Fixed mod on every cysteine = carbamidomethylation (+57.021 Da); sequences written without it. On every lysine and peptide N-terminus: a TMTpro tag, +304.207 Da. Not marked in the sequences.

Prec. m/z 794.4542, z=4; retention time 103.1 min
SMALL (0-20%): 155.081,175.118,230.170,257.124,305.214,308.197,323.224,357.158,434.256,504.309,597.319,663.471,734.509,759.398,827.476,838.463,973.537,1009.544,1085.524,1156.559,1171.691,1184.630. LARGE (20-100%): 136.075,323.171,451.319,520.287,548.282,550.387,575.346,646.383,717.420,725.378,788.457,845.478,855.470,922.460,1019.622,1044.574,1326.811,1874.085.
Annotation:
451.319 → y1 +K
550.387 → y2 +V
663.471 → y3 +I
734.509 → y4 +A
1019.622 → y7 +PGM
1326.811 → y10 +PPL
1874.085 → y17
504.309 → b3 +GAA
575.346 → b4 +A
646.383 → b5 +A
717.420 → b6 +A
788.457 → b7 +A
845.478 → b8 +G
973.537 → b9 +Q
1044.574 → b10 +A
827.476 → b8-H2O
1184.630 → b12-H2O
155.081 → int(PG)
257.124 → int(AGQ)
308.197 → int(PPL)
323.171 → int(PPGA)
357.158 → int(PGMA)
305.214 → tag ion
Plausible peptides:
1) GAAAAAAGQAGTVPPGAPGAPPLPGMAIVK: 99%
PTMs: only the fixed ones; Theoretical neutral mass: 3173.7880 Da; Error: -0.1 ppm; Matched intensity: 69%; Bonds covered: 15 of 29; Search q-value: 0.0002; Organism: Mus musculus

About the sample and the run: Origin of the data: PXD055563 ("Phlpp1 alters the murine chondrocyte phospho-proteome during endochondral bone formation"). This one is from Mus musculus. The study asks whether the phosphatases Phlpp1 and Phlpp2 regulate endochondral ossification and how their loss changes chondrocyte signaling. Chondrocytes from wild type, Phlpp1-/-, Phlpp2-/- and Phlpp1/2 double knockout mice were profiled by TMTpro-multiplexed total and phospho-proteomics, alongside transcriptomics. Sample details: material: chondrocytes; extract: total protein (unenriched); fraction: 01. Enzyme used for proteolysis: trypsin. The instrument was Orbitrap Fusion Lumos.